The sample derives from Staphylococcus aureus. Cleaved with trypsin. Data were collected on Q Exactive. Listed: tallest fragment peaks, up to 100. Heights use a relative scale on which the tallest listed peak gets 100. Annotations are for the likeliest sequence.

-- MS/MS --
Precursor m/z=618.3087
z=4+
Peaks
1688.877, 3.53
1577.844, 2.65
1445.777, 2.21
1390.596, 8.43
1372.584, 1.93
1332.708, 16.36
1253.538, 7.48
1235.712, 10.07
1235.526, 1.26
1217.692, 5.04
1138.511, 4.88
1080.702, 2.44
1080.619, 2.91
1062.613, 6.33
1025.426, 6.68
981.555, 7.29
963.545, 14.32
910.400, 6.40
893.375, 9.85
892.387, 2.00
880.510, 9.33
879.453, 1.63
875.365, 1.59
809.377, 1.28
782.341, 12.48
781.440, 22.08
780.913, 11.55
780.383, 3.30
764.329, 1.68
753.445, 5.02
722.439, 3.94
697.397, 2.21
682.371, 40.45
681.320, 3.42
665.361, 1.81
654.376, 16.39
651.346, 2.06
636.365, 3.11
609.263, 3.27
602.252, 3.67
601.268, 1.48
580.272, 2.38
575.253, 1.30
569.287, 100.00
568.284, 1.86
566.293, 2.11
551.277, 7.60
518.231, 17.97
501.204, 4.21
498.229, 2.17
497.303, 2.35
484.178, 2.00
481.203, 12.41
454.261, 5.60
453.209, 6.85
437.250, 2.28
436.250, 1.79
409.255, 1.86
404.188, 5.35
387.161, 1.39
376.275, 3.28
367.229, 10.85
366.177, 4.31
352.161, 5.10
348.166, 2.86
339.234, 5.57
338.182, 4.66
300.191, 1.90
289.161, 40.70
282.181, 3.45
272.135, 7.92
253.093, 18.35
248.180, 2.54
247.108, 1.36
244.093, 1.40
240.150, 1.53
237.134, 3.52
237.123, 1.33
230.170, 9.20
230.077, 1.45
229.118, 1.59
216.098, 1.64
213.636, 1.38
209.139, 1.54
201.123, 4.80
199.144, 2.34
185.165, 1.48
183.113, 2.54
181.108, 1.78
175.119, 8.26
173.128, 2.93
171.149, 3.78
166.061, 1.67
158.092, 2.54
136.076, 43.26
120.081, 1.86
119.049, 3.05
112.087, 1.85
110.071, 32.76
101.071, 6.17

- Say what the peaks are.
  101.07 [immonium Q], 110.07 [immonium H], 112.09 [immonium R-NH3], 136.08 [immonium Y], 158.09 [y(1)-NH3+], 171.15 [int VV-CO], 173.13 [int VT-CO], 175.12 [y(1)+], 183.11 [int VT-H2O], 199.14 [int VV], 201.12 [int VT], 209.14 [int VH-CO], 216.10 [int TN], 229.12 [int DI], 230.08 [int ND], 230.17 [tag ion], 237.13 [int VH], 244.09 [int DQ], 253.09 [int HD], 272.14 [y(2)-NH3+], 282.18 [int VVT-H2O], 289.16 [y(2)+], 300.19 [int VVT], 338.18 [int TVH], 339.23 [a(1)+], 352.16 [int VHD], 366.18 [int HDI], 367.23 [b(1)+], 387.16 [y(3)-NH3+], 404.19 [y(3)+], 436.25 [b(2)-H2O+], 437.25 [int VTVH], 453.21 [int TVHD], 454.26 [b(2)+], 481.20 [int HDID], 501.20 [y(4)-NH3+], 518.23 [y(4)+], 551.28 [b(3)-H2O+], 569.29 [b(3)+], 601.27 [y(5)-H2O+], 602.25 [y(5)-NH3+], 654.38 [a(4)+], 682.37 [b(4)+], 753.45 [a(5)+], 764.33 [y(6)-H2O+], 780.91 [b(12)++], 781.44 [b(5)+], 782.34 [y(6)+], 880.51 [b(6)+], 892.39 [y(7)-H2O+], 893.38 [y(7)-NH3+], 910.40 [y(7)+], 963.55 [b(7)-H2O+], 981.56 [b(7)+], 1025.43 [y(8)+], 1062.61 [b(8)-H2O+], 1080.62 [b(8)+], 1138.51 [y(9)+], 1217.69 [b(9)+], 1235.53 [y(10)-H2O+], 1253.54 [y(10)+], 1332.71 [b(10)+], 1372.58 [y(11)-H2O+], 1390.60 [y(11)+], 1688.88 [b(13)+]

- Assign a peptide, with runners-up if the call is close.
  [TMT6plex]-HSDIVVTVHDIDQYTNDNR
Reliability: near certain
Competing matches: n/a

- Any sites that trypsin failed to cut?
  None.

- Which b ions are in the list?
  b1, b2, b3, b4, b5, b6, b7, b8, b9, b10, b12 and b13.